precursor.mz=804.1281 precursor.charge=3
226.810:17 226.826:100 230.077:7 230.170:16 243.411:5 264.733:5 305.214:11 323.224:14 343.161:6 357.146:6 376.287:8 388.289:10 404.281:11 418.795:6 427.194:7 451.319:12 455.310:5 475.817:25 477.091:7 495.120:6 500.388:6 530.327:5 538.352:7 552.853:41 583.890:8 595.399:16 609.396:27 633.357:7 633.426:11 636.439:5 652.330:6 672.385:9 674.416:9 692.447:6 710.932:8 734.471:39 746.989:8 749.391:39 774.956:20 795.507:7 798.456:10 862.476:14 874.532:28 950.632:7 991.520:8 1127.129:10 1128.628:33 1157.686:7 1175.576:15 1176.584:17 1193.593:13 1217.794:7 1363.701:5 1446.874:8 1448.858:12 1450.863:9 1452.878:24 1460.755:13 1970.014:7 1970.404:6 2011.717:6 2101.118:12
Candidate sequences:
1) [TMTpro]-VK[TMTpro]NPGLW[Oxidation]ELPFGTTAR 90%
Calculated mass: 2409.3666 Da; Bonds covered: 9 of 15; Measured neutral mass: 2409.362 Da; Order taken from the database: P10-R16
Explained peaks:
749.39: y7
862.48: y8
991.52: y9
1193.59: y10
1363.70: y12
1460.76: y13
404.28: b1
418.80: b2^2+
950.63: b3
475.82: b3^2+
552.85: b5^2+
1217.79: b6
609.40: b6^2+
774.96: b8^2+
1175.58: y10-18
376.29: a1
798.46: prec-17^3+
305.21: whole tag
1176.58: y10-18 M+1

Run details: The peptides come from proteins digested with trypsin. Instrument for these spectra: Orbitrap Fusion Lumos.